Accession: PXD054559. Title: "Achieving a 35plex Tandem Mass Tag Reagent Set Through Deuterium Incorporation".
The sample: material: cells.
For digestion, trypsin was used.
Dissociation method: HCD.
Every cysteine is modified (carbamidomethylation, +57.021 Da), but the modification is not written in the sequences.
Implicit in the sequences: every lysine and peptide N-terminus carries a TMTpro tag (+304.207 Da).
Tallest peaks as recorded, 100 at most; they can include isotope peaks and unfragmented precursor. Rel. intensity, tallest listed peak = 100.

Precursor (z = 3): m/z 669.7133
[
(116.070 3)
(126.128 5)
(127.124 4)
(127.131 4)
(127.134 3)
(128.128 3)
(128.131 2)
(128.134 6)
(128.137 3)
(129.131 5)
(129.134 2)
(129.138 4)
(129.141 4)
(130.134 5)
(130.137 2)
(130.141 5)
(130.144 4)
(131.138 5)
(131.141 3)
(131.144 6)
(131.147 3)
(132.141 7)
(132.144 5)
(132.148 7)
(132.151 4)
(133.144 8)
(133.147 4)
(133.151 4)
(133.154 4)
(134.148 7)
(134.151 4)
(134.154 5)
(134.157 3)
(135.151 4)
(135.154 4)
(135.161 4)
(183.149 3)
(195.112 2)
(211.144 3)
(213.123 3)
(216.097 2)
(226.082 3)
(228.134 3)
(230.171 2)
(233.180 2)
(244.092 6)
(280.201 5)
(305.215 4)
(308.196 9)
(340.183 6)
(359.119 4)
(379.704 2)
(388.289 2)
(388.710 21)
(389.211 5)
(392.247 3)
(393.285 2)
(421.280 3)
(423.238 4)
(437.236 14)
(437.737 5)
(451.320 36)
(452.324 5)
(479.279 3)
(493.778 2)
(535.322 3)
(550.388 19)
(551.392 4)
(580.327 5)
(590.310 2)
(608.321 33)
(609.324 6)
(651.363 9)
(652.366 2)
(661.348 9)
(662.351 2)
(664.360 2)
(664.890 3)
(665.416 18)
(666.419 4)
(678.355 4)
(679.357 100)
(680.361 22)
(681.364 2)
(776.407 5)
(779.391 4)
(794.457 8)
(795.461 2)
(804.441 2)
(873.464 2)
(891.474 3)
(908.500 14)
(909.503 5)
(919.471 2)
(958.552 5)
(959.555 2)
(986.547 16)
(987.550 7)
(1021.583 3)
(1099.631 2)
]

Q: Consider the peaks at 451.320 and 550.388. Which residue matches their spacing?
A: The observed gap, 99.068, agrees with the residue mass of valine (V), 99.068.

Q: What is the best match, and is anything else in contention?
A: SSEAPPLINEDVK (secure)

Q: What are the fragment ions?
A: 126.128 reporter ion, 127.124 reporter ion, 127.131 reporter ion, 127.134 reporter ion, 128.128 reporter ion, 128.131 reporter ion, 128.134 reporter ion, 128.137 reporter ion, 129.131 reporter ion, 129.134 reporter ion, 129.138 reporter ion, 129.141 reporter ion, 130.134 reporter ion, 130.137 reporter ion, 130.141 reporter ion, 130.144 reporter ion, 131.138 reporter ion, 131.141 reporter ion, 131.144 reporter ion, 131.147 reporter ion, 132.141 reporter ion, 132.144 reporter ion, 132.148 reporter ion, 132.151 reporter ion, 133.144 reporter ion, 133.147 reporter ion, 133.151 reporter ion, 133.154 reporter ion, 134.148 reporter ion, 134.151 reporter ion, 134.154 reporter ion, 134.157 reporter ion, 135.151 reporter ion, 135.154 reporter ion, 135.161 reporter ion, 183.149 PL-CO internal, 195.112 PP internal, 211.144 PL internal, 216.097 NE-CO internal, 226.082 NE-H2O internal, 228.134 IN internal, 244.092 NE internal, 305.215 intact tag, 308.196 PPL internal, 359.119 NED internal, 392.247 b1, 421.280 PPLI internal, 451.320 y1, 452.324 y1 13C, 479.279 b2, 535.322 PPLIN internal, 550.388 y2, 551.392 y2 13C, 580.327 a3, 590.310 b3-H2O, 608.321 b3, 609.324 b3 13C, 651.363 a4, 652.366 a4 13C, 661.348 b4-H2O, 662.351 b4-H2O 13C, 664.890 y9^2, 665.416 y3, 666.419 y3 13C, 679.357 b4, 680.361 b4 13C, 681.364 b4 13C2, 776.407 b5, 794.457 y4, 795.461 y4 13C, 873.464 b6, 891.474 y5-NH3, 908.500 y5, 909.503 y5 13C, 958.552 a7, 959.555 a7 13C, 986.547 b7, 987.550 b7 13C, 1021.583 y6, 1099.631 b8